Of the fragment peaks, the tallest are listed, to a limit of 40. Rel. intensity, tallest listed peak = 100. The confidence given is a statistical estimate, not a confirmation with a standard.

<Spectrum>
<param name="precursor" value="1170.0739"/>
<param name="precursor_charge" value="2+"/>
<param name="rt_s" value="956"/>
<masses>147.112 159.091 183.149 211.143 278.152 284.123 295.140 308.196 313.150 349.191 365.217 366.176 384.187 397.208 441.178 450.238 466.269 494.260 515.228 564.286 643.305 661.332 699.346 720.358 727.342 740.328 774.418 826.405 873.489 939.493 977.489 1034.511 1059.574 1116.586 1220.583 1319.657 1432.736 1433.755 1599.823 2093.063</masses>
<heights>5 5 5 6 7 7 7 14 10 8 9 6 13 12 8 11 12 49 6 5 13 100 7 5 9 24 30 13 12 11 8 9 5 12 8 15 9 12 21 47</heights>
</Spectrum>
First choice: MDPPLGEPEGSLGWVLPNTAMK
Probability correct: 50%
Next best: MDPPIGEPEGSLGWVLPNTAMK (50%)
Mass alone cannot separate the I and L versions.
Precursor neutral mass: 2338.133 Da
Assignments, assuming the first:
| m/z | ion |
|---|---|
| 147.11 | y1 |
| 159.09 | immonium W |
| 183.15 | PL-CO internal |
| 211.14 | PL internal |
| 278.15 | y2 |
| 284.12 | GEP internal |
| 295.14 | PNT-H2O internal |
| 308.20 | PPL internal |
| 313.15 | PNT internal |
| 349.19 | y3 |
| 365.22 | PPLG internal |
| 384.19 | PNTA internal |
| 397.21 | PLGE internal |
| 441.18 | b4 |
| 450.24 | y4 |
| 494.26 | PPLGE internal |
| 515.23 | PNTAM internal |
| 564.29 | y5 |
| 661.33 | y6 |
| 740.33 | b7 |
| 774.42 | y7 |
| 873.49 | y8 |
| 1059.57 | y9 |
| 1116.59 | y10 |
| 1599.82 | y15 |
| 2093.06 | y20 |

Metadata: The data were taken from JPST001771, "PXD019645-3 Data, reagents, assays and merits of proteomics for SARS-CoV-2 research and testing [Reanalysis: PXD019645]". Cell lysates digested, peptides fractionated into many fractions (possibly stable isotope labelled), analysed by LC-MS/MS on an Orbitrap Fusion Lumos; reanalysed with MaxQuant. Sample conditions: material: cells. Cleaved with trypsin. Note that the instrument was Orbitrap Fusion Lumos.